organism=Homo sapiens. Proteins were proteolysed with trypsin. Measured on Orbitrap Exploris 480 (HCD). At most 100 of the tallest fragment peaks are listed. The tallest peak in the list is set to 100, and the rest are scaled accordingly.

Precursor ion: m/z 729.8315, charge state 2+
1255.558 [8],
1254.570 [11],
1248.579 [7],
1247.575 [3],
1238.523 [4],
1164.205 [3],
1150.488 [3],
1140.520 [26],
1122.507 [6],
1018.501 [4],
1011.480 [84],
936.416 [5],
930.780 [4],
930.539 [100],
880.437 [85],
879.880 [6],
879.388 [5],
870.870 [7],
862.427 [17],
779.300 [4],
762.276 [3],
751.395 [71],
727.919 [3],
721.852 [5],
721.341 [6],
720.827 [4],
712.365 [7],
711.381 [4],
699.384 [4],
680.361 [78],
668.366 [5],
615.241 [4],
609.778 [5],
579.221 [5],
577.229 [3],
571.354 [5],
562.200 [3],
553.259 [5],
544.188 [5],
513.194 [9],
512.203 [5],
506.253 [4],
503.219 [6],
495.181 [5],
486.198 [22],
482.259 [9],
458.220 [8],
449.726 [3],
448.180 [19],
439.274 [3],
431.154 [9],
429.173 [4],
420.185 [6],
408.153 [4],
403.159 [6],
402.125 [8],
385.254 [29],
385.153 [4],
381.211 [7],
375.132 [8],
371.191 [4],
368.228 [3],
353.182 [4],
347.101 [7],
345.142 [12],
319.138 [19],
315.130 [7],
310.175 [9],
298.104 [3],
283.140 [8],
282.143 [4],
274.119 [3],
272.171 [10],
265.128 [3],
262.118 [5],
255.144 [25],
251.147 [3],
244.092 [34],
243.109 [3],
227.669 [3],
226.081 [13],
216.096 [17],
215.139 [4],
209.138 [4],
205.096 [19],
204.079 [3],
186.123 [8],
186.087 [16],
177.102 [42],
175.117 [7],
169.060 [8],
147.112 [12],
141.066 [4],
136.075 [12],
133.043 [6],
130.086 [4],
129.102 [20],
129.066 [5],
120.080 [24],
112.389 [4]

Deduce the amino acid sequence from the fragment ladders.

The precursor at m/z 729.8315 with charge 2+ has a neutral mass of 1457.648 Da.

Stepping through the y ions from the C-terminus, beginning from water plus a proton (19.018):
y1 147.112: +128.094 = K
y2 310.175: +163.063 = Y
y3 381.211: +71.036 = A
y4 482.259: +101.048 = T
y6 680.361: +198.102 = a mass that would fit P + T
y7 751.395: +71.034 = A
y8 880.437: +129.042 = E
y9 1011.480: +131.043 = M
y10 1140.520: +129.040 = E
y11 1254.570: +114.050 = N
Delta (MH+ - last y): 204.09 = a mass that would fit F + G

We read the b series from the N-terminus, starting from a proton (1.007):
b2 205.096: +204.089 = a mass that would fit F + G
b3 319.138: +114.042 = N
b4 448.180: +129.042 = E
b5 579.221: +131.041 = M
b7 779.300: +200.079 = a mass that would fit A + E

These steps get as far as <204.089>NEMEA<198.102>TAYK, leaving the gaps open.

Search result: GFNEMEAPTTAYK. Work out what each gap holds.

204.089 Da is GF, whose residues add up to 204.090.
198.102 Da is PT, whose residues add up to 198.100.
Total: 1457.650 Da calculated, 1457.648 Da from the precursor.

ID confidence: near certain, 99%
Labelled peaks: imm. F = 120.080, y1-H2O = 129.102, y1-NH3 = 130.086, imm. Y = 136.075, y1 = 147.112, a2 = 177.102, b2 = 205.096, internal NE-CO = 216.096, internal NE-H2O = 226.081, internal NE = 244.092, internal FN = 262.118, y2 = 310.175, b3 = 319.138, internal APTT = 371.191, internal NEM = 375.132, y3 = 381.211, a4 = 420.185, b4-NH3 = 431.154, b4 = 448.180, y4 = 482.259, b5-NH3 = 562.200, b5 = 579.221, y6 = 680.361, precursor-H2O++ = 720.827, y7 = 751.395, b7-NH3 = 762.276, b7 = 779.300, y8-H2O = 862.427, y8 = 880.437, y9 = 1011.480, y10-H2O = 1122.507, y10 = 1140.520, y11 = 1254.570